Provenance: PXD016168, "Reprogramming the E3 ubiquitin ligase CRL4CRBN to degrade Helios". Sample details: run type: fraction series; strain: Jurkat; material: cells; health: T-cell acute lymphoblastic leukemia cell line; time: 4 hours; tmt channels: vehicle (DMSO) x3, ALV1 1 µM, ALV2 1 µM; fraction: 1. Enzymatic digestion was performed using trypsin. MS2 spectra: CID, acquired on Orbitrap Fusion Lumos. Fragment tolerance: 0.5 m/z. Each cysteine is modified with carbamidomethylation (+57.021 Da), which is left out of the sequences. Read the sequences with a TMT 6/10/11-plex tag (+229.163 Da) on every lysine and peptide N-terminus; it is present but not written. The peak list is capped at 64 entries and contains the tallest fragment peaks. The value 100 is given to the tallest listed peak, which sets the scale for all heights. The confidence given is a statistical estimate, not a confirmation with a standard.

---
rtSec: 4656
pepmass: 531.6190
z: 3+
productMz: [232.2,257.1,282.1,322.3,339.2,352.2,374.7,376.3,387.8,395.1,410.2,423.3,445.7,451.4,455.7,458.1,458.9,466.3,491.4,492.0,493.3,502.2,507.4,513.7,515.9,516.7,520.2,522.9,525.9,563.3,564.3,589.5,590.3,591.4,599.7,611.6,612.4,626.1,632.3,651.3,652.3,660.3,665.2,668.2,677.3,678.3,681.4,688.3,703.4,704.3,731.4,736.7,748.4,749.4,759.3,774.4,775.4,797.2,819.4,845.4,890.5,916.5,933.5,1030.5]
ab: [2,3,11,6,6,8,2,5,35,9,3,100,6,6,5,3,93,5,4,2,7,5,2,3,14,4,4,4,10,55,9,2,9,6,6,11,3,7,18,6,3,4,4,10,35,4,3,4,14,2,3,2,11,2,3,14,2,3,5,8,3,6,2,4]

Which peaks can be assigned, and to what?
- 423.3: b6²⁺
- 458.9: b7²⁺
- 563.3: y5
- 677.3: y6
- 387.8: b5²⁺
- 774.4: b5
- 515.9: b8²⁺
- 703.4: b4
- 748.4: y7
- 282.1: y5²⁺
- 525.9: parent-H2O³⁺
- 590.3: b3
- 395.1: y3
- 845.4: b6
- 339.2: y6²⁺
- 916.5: b7
- 445.7: y9²⁺
- 819.4: y8
- 466.3: y4
- 502.2: y10²⁺
- 1030.5: b8
- 678.3: y6 isotope
- 890.5: y9
- 410.2: y8²⁺
- 681.4: b11²⁺
- 374.7: y7²⁺
- 704.3: b4 isotope
- 775.4: b5 isotope
- 232.2: y2
- 749.4: y7 isotope

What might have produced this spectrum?
CSILAAANPAYGR, 99%

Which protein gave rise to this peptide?
DNA replication licensing factor MCM7 (MCM7, P33993), residues 482 to 494.